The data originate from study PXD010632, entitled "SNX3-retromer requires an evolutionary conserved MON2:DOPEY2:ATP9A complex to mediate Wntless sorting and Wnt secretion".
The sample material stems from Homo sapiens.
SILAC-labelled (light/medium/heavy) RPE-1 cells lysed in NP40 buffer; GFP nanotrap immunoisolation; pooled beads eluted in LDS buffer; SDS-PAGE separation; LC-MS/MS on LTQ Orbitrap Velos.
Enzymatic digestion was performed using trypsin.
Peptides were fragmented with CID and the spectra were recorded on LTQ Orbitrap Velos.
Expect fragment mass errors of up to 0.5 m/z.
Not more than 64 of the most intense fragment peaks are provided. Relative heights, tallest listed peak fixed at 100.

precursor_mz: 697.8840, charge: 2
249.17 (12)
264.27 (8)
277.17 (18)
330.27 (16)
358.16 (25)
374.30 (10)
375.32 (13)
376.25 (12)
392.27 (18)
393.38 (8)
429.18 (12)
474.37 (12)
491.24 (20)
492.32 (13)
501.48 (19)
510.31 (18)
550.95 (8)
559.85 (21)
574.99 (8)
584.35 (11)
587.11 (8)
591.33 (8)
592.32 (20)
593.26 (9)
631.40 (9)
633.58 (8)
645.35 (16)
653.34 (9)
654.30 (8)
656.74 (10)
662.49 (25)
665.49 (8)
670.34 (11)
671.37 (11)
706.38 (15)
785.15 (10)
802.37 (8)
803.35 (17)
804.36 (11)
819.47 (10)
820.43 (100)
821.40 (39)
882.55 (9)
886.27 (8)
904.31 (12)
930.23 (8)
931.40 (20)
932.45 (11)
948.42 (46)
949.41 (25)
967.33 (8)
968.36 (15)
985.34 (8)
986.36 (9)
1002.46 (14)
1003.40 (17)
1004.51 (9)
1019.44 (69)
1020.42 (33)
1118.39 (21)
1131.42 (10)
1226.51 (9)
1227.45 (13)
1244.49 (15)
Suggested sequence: EFVAQNNTVQIK[Label:2H(4)] - 99%
Calculated monoisotopic mass: 1393.7503 Da | Error: +2.2 ppm | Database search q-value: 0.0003 | Protein's organism: Homo sapiens | Measured neutral mass: 1393.753 Da | Stretches of unproven order: none
Annotated peaks: y_2 +IK[Label:2H(4)] = 264.27, y_3 +Q = 392.27, y_4 +V = 491.24, y_5 +T = 592.32, y_6 +N = 706.38, y_7 +N = 820.43, y_8 +Q = 948.42, y_9 +A = 1019.44, y_9^2 = 510.31, y_10 +V = 1118.39, y_10^2 = 559.85, y_11^2 +F = 633.58, b_2 +EF = 277.17, b_7 = 803.35, b_8 +T = 904.31, b_9 +V = 1003.40, b_10 +Q = 1131.42, b_11 +I = 1244.49, y_7-18 = 802.37, y_8-17 = 931.40, y_9-17 = 1002.46, b_3-18 = 358.16, b_4-18 = 429.18, b_8-18 = 886.27, b_9-18 = 985.34, b_9-17 = 986.36, b_11-18 = 1226.51, b_11-17 = 1227.45, a_2 = 249.17, y_5 M+1 = 593.26, b_7 M+1 = 804.36, y_7 M+1 = 821.40, y_8-17 M+1 = 932.45, y_8 M+1 = 949.41, b_9 M+1 = 1004.51, y_9 M+1 = 1020.42